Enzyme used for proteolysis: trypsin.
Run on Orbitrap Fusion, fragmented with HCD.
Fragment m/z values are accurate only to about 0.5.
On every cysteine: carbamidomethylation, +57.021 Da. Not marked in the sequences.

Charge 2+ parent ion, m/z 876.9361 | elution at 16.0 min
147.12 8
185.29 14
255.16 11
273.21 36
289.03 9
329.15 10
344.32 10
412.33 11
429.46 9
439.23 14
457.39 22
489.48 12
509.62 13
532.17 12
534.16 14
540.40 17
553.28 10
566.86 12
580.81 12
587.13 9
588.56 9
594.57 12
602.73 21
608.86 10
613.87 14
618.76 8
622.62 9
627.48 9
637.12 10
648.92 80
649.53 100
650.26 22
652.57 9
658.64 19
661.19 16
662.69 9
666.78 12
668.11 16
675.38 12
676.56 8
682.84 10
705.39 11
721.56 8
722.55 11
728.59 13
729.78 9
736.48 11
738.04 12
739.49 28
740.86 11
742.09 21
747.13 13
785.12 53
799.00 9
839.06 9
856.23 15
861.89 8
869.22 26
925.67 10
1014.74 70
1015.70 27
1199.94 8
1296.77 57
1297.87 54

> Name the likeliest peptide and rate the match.
1. ALSGQPGGAPGGKGEAERGG (firm)

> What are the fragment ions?
  185.29 b2
  429.46 a5
  457.39 b5
  489.48 y5
  648.92 y15^2
  675.38 y7
  721.56 b9-18
  722.55 b9-17
  739.49 b9
  785.12 y18^2
  1014.74 y11
  1015.70 y11 M+1
  1296.77 y15
  1297.87 y15 M+1